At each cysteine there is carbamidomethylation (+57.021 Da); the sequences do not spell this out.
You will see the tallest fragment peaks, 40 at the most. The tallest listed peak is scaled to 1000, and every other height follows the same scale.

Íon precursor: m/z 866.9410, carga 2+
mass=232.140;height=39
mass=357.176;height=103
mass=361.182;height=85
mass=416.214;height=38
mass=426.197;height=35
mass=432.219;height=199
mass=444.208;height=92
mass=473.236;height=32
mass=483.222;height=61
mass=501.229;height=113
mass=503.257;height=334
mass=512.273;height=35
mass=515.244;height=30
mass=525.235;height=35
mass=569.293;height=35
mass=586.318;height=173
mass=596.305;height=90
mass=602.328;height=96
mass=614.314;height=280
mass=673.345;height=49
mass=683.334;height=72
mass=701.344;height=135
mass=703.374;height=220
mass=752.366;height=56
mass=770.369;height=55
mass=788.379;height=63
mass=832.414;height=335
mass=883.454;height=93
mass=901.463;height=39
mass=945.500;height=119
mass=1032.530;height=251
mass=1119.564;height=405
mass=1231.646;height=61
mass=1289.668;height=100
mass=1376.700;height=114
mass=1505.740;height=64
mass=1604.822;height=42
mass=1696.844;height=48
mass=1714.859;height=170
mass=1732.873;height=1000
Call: AGVESGLSSIETVAAEGR - 99%
Modified residues: none
Error: +2.0 ppm
Intensity explained: 90%
Taxon: Caulobacter vibrioides
Matched peaks:
* 232.140 = y2
* 361.182 = y3
* 432.219 = y4
* 503.257 = y5
* 602.328 = y6
* 703.374 = y7
* 832.414 = y8
* 945.500 = y9
* 1032.530 = y10
* 1119.564 = y11
* 1289.668 = y13
* 1376.700 = y14
* 1505.740 = y15
* 1604.822 = y16
* 357.176 = b4
* 444.208 = b5
* 501.229 = b6
* 614.314 = b7
* 701.344 = b8
* 788.379 = b9
* 901.463 = b10
* 426.197 = b5-H2O
* 483.222 = b6-H2O
* 596.305 = b7-H2O
* 683.334 = b8-H2O
* 770.369 = b9-H2O
* 883.454 = b10-H2O
* 416.214 = a5
* 473.236 = a6
* 586.318 = a7
* 1732.873 = precursor

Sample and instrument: Sample origin: Caulobacter vibrioides NA1000. Sample details: strain: NA1000; material: whole cells. The peptides result from digestion with trypsin. Instrument = timsTOF Pro.